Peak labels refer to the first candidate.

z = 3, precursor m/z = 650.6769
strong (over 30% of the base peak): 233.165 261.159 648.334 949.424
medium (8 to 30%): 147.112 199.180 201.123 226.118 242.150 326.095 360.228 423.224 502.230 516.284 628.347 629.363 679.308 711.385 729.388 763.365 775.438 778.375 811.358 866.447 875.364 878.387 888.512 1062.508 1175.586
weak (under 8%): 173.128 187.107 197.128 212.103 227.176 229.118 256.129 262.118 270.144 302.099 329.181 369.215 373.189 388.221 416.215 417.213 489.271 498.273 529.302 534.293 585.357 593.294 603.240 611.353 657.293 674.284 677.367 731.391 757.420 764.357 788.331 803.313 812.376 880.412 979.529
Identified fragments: 147.11: y1, 423.22: y3, 648.33: y5, 763.37: y6, 878.39: y7, 949.42: y8, 1062.51: y9, 1175.59: y10, 261.16: b2, 360.23: b3, 534.29: b5, 775.44: b7, 888.51: b8, 516.28: b5-H2O, 629.36: b6-H2O, 757.42: b7-H2O, 233.17: a2, 173.13: SI-CO internal, 187.11: VS internal, 199.18: LI-CO internal, 201.12: SI internal, 226.12: PQ internal, 227.18: LI internal, 242.15: IQ internal, 302.10: ADD internal, 329.18: SIQ internal, 373.19: PQF internal, 416.22: SSIQ internal, 502.23: PQFE internal
Ranked matches: {"FIVSSIQLIADDPQFEK": "very high"}
Calculated monoisotopic mass: 1949.0146 Da
Share of listed intensity explained: 69%
Bonds covered: 11 of 16
Taxon: Bdellovibrio bacteriovorus
Order taken from the database: F1-I2, I6-Q7, P13-Q14, F15-E16

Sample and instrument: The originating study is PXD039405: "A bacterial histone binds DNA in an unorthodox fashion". Recorded for this sample: organism: Bdellovibrio bacteriovorus; material: cells; extract: whole cell extract; method: Q Exactive, HCD, 120 min gradient. Digestion enzyme: trypsin. Which fragmentation method? HCD.